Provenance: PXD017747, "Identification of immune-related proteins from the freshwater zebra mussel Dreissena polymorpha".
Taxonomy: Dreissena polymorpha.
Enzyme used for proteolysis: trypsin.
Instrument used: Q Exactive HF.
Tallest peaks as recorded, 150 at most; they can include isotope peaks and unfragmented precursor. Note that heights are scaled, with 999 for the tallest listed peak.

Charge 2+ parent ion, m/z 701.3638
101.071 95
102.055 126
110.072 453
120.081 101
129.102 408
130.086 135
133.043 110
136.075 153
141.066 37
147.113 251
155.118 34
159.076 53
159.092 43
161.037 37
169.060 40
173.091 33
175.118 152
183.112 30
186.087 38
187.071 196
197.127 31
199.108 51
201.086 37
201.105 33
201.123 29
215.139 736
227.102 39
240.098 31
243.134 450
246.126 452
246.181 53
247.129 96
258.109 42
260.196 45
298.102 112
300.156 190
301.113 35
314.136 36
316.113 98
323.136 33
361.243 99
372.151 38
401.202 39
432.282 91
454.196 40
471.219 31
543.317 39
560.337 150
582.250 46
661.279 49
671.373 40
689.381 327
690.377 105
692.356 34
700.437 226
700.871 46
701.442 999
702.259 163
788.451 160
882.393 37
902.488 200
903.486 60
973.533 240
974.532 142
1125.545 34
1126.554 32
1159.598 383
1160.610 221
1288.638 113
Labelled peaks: 215.139: a2, 243.134: b2, 129.102: y1-H2O, 1159.598: y11, 689.381: y6, 147.113: y1, 973.533: y9, 1160.610: y11+i, 902.488: y8, 187.071: int(EG), 300.156: b3, 788.451: y7, 560.337: y5, 974.532: y9+i, 130.086: y1-NH3, 102.055: immonium E, 1288.638: y12, 298.102: int(EGE-H2O), 361.243: y3, 316.113: int(EGE), 101.071: immonium Q, 432.282: y4, 903.486: y8+i, 159.076: int(EG-CO), 260.196: y2, 258.109: int(EQ), 169.060: int(EG-H2O), 671.373: y6-H2O, 543.317: y5-NH3, 186.087: int(AN), 372.151: int(GEAN), 201.086: int(EA), 692.356: p-H2O²⁺, 173.091: int(AT), 240.098: int(EQ-H2O), 471.219: int(NVEQ)
Call: IEGEANVEQATLK (prob. 99%)
Formula: C59H100N16O23; Calculated monoisotopic mass: 1400.7147 Da; Matched intensity: 59%; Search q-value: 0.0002; From protein: Major vault protein (DPMN_006626, A0A9D4MRT3); Organism: Dreissena polymorpha; Observed mass: 1400.713 Da